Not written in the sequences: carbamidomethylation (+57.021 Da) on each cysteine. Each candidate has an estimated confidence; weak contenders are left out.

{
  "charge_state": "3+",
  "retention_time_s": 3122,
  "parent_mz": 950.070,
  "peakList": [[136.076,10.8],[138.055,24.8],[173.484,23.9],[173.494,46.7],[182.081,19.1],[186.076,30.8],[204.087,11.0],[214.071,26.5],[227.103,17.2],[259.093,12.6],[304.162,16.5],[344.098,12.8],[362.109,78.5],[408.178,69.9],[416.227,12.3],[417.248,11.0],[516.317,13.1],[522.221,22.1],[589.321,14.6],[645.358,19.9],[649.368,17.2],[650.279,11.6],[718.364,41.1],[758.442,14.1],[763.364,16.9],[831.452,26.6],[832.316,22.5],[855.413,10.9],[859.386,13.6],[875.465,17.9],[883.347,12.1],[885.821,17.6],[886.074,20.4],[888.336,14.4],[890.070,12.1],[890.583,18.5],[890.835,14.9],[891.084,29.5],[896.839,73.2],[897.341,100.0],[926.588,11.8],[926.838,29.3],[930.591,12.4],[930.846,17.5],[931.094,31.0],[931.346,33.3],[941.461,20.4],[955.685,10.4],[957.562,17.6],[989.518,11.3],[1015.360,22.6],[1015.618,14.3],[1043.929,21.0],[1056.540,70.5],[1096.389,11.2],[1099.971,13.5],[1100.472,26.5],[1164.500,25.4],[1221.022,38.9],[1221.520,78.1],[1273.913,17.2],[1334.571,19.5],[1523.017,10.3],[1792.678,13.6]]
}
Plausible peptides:
- KPEDWDEEM[Oxidation]DGEWEPPVIQNPEY, 85%
Modifications: oxidation on M9
Explained intensity: 40%
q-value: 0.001
Taxon: Homo sapiens
Termini: one end was not made by the enzyme
Order not fixed by the main ion series: K1-W13, P15-V17, P21-E22
Fragment assignments: 136.076: imm(Y), 182.081: y1, 227.103: b4-NH3^2, 408.178: y3, 522.221: y4, 649.368: internal-PPVIQN, 650.279: y5, 763.364: y6, 832.316: b13^2, 883.347: b7-NH3, 896.839: b14^2, 897.341: b14^2 isotope, 1056.540: y9, 1099.971: b18^2, 1100.472: b18^2 isotope, 1221.022: b20^2, 1221.520: b20^2 isotope, 1792.678: b14

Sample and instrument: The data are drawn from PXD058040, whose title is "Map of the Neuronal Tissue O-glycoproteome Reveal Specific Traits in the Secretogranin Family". The specimen is from Homo sapiens. The sample: strain: SH-SY5Y; material: conditioned culture medium (secretome); genotype: wild type; medium: serum-free RPMI. Digested with trypsin. Precursors were fragmented using HCD; instrument: Orbitrap Fusion.